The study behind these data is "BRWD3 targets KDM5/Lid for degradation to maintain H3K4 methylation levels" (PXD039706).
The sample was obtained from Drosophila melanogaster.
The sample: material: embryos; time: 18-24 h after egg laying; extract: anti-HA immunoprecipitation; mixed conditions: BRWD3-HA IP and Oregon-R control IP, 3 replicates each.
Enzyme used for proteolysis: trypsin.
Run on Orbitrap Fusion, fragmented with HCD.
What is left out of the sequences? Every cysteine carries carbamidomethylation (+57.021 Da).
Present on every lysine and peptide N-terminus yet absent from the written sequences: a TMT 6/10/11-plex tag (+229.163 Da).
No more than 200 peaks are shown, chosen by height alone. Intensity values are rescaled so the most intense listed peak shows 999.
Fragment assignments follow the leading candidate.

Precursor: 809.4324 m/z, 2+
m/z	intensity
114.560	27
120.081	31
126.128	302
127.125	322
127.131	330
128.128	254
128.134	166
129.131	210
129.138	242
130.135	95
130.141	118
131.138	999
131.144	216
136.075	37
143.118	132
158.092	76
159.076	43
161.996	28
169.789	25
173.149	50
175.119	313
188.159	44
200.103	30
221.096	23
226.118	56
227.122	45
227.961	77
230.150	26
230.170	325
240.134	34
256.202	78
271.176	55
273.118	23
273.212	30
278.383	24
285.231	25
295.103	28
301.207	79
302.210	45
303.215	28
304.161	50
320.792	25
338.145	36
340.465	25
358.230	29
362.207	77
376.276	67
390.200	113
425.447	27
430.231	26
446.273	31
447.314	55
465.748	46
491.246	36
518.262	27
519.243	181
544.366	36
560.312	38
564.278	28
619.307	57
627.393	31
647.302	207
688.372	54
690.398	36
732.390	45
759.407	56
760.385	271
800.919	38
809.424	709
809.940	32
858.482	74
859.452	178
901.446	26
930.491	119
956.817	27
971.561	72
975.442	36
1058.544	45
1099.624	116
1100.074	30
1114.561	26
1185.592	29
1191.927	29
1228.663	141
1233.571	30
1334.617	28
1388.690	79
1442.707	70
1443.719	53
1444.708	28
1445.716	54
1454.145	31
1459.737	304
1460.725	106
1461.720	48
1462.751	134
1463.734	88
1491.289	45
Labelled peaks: 175.119 [y(1) +R]; 446.273 [y(4) +SAL]; 560.312 [y(5) +N]; 688.372 [y(6) +Q]; 759.407 [y(7) +A]; 858.482 [y(8) +V]; 971.561 [y(9) +I]; 1099.624 [y(10) +Q]; 1228.663 [y(11) +E]; 390.200 [b(1) +C]; 519.243 [b(2) +E]; 647.302 [b(3) +Q]; 760.385 [b(4) +I]; 859.452 [b(5) +V]; 930.491 [b(6) +A]; 1058.544 [b(7) +Q]; 158.092 [y(1)-NH3]; 271.176 [y(2)-NH3]; 362.207 [a(1)]; 491.246 [a(2)]; 619.307 [a(3)]; 732.390 [a(4)]; 800.919 [precursor-NH3++]; 159.076 [SA internal]; 200.103 [AQ internal]; 273.118 [NSA internal]; 230.170 [intact tag]; 126.128 [tag reporter]; 127.125 [tag reporter]; 127.131 [tag reporter]; 128.128 [tag reporter]; 128.134 [tag reporter]; 129.131 [tag reporter]; 129.138 [tag reporter]; 130.135 [tag reporter]; 130.141 [tag reporter]; 131.138 [tag reporter]; 131.144 [tag reporter]
Ranking:
#1 CEQIVAQNSALR | near certain
PTMs: only the fixed ones | Formula: C64[13C]4H117N20[15N]O22S | Intensity explained: 63% | Bond coverage: 9 of 11 | From protein: Rootletin, isoform D (Root, Q9VCD1) | Neutral mass: 1616.850 Da | Order not fixed by the main ion series: S9-L11